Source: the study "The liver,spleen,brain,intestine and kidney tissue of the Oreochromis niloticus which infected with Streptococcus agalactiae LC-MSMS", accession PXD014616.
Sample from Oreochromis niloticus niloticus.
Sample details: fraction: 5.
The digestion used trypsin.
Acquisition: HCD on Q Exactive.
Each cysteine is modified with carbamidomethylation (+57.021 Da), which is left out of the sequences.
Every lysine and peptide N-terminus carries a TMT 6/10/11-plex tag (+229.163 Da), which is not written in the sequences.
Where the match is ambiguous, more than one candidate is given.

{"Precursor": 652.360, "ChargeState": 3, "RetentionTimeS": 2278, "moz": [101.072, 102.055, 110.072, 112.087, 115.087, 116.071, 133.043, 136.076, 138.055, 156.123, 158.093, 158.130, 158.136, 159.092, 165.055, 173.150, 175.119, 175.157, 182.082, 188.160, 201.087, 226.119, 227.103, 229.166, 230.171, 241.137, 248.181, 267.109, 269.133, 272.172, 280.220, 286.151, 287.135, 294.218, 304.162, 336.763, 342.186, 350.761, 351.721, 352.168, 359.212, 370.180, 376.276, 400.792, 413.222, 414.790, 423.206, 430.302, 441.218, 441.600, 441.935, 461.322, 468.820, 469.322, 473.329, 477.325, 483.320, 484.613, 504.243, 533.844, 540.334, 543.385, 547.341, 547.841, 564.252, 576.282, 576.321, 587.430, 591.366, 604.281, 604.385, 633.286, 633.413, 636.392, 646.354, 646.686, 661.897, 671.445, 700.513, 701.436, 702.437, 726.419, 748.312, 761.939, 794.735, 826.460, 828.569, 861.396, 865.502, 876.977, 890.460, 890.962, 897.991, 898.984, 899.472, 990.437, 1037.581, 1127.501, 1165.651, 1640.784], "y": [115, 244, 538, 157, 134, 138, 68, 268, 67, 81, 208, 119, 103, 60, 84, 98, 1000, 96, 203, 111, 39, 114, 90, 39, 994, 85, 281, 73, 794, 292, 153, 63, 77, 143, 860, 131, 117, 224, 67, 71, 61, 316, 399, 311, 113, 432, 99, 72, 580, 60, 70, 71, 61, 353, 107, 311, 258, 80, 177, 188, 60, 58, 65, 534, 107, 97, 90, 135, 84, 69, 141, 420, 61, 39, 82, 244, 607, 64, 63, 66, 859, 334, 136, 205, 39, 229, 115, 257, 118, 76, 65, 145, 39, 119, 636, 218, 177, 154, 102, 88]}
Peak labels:
  175.12 y1
  304.16 y2
  504.24 y4
  633.29 y5
  748.31 y6
  861.40 y7
  990.44 y8
  1127.50 y9
  564.25 y9++
  587.43 b1
  294.22 b1++
  700.51 b2
  350.76 b2++
  828.57 b3
  414.79 b3++
  483.32 b4++
  547.84 b5++
  604.39 b6++
  661.90 b7++
  726.42 b8++
  761.94 b9++
  826.46 b10++
  158.09 y1-NH3
  286.15 y2-H2O
  287.14 y2-NH3
  646.35 precursor-H2O+++
  646.69 precursor-NH3+++
  201.09 int(EA)
  267.11 int(HE)
  101.07 immonium Q
  102.06 immonium E
  110.07 immonium H
  112.09 immonium R-NH3
  230.17 cleaved tag
Possible identities:
1) KLQHELDEAEER, 99%
PTMs: only the fixed ones; Elemental formula: C78[13C]8H141N21[15N]2O28; Matched intensity: 48%; Bond coverage: 11 of 11; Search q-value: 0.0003